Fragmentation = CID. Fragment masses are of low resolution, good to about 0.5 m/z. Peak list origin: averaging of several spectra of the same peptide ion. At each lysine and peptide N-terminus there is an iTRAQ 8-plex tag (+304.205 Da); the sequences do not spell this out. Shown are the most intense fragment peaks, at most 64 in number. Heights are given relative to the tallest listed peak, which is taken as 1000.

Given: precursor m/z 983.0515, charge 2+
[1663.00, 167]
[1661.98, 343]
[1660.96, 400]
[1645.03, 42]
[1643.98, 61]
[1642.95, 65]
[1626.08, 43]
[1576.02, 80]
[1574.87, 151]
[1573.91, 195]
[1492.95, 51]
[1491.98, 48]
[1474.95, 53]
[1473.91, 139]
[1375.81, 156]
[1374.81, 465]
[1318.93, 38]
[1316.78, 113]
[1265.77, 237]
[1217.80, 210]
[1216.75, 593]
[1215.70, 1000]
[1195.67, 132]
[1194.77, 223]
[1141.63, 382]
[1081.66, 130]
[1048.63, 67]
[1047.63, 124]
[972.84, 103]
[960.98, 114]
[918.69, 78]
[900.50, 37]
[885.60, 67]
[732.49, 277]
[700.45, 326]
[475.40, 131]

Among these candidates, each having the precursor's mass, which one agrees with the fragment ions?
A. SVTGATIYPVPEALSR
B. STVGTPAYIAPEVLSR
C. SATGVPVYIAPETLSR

Best fit: B

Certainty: 0.99
Explained peaks: 475.40 b2-H2O | 700.45 y6 | 732.49 b5-H2O | 900.50 b7-H2O | 918.69 b7 | 1047.63 y9 | 1048.63 y9 isotope | 1081.66 b8 | 1194.77 b9 | 1195.67 b9 isotope | 1215.70 y11 | 1216.75 y11 isotope | 1265.77 b10 | 1316.78 y12 | 1473.91 b12-H2O | 1474.95 b12-H2O isotope | 1491.98 b12 | 1492.95 b12 isotope | 1573.91 y15 | 1574.87 y15 isotope